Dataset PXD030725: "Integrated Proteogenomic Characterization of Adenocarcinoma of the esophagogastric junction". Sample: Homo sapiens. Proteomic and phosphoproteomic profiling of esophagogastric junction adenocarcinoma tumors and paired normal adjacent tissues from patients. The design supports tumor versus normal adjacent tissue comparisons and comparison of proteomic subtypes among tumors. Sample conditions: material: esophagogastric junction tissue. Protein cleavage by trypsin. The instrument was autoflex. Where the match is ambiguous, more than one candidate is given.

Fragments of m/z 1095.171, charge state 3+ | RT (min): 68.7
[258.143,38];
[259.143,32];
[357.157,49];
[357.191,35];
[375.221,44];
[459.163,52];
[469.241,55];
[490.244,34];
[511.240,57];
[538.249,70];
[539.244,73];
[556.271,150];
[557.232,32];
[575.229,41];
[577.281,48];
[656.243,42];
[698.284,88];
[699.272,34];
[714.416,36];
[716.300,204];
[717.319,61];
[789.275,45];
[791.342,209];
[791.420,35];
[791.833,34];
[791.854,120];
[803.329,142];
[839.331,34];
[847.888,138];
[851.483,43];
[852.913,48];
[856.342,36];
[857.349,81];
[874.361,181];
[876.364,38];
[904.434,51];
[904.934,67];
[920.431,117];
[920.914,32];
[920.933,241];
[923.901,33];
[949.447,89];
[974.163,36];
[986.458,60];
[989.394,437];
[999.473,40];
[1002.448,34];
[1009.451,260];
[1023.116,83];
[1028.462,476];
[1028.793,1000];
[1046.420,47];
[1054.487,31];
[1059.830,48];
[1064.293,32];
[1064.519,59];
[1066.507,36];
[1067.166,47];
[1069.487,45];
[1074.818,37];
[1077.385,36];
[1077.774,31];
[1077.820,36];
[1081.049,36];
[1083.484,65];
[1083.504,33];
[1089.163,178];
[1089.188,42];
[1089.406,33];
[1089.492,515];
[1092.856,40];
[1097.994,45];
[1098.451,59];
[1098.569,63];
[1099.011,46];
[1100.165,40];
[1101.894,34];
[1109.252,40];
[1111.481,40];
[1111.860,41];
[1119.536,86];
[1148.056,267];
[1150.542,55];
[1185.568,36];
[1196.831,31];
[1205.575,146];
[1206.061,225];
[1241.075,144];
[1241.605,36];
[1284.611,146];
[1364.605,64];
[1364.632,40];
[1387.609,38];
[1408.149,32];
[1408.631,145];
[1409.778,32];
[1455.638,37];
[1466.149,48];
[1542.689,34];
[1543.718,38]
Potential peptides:
#1 SLGPNSC[Carbamidomethyl]SAN[Deamidated]GPGLYLIHGPNLYC[Carbamidomethyl]YSDVEK, near certain
Formula: C143H215N37O48S2
Cleavages seen: 18 of 29
From protein: Hemopexin (HPX, P02790)
Taxon: Homo sapiens
Stretches of unproven order: S1-L2, P4-N5, P12-Y15, P20-N21, L22-Y25, V28-K30
Labelled peaks: 258.14 -> b3, 375.22 -> y3, 459.16 -> internal-PNSC[Carbamidomethyl], 469.24 -> b5, 490.24 -> y4, 538.25 -> b6-H2O, 539.24 -> b6-NH3, 556.27 -> b6, 577.28 -> y5, 698.28 -> b7-H2O, 699.27 -> b7-NH3, 716.30 -> b7, 791.34 -> y13++, 803.33 -> b8, 847.89 -> y14++, 856.34 -> b9-H2O, 857.35 -> b9-NH3, 874.36 -> b9, 904.43 -> y15++, 904.93 -> y15++ 13C, 920.43 -> b18++, 920.93 -> b18++ 13C, 989.39 -> b10, 1009.45 -> y27+++, 1028.46 -> y28+++, 1028.79 -> y28+++ 13C, 1046.42 -> b11, 1054.49 -> b21++, 1089.16 -> prec-H2O+++, 1089.49 -> prec-NH3+++, 1119.54 -> y19++, 1148.06 -> y20++, 1205.58 -> y21++, 1241.08 -> y22++, 1284.61 -> y23++, 1364.63 -> y24++, 1387.61 -> y11, 1408.15 -> y25++